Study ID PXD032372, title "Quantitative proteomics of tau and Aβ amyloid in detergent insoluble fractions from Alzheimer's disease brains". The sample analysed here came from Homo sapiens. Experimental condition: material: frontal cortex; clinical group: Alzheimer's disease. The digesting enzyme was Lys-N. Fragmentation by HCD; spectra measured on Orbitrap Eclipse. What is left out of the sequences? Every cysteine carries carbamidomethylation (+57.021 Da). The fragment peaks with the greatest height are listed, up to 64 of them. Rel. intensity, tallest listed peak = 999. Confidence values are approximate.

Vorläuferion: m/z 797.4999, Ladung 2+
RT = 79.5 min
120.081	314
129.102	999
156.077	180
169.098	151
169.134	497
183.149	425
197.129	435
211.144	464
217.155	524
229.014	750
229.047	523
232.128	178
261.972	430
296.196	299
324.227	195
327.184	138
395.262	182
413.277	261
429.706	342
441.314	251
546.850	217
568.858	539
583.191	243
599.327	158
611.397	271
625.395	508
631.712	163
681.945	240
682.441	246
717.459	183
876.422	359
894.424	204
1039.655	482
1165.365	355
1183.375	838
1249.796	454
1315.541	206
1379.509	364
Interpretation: KIAKPLSSLTPLIAAA
Probability correct: 90%
Chemical formula: C74H132N18O20
Precursor mass error: -0.8 ppm
Explained intensity: 26%
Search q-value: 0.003
Peak labels: 232.128 = y3 | 441.314 = b4 | 1039.655 = b10 | 568.858 = b11++ | 1249.796 = b12 | 625.395 = b12++ | 681.945 = b13++ | 717.459 = b14++ | 296.196 = b3-NH3 | 324.227 = int. PLI | 682.441 = b13++ isotope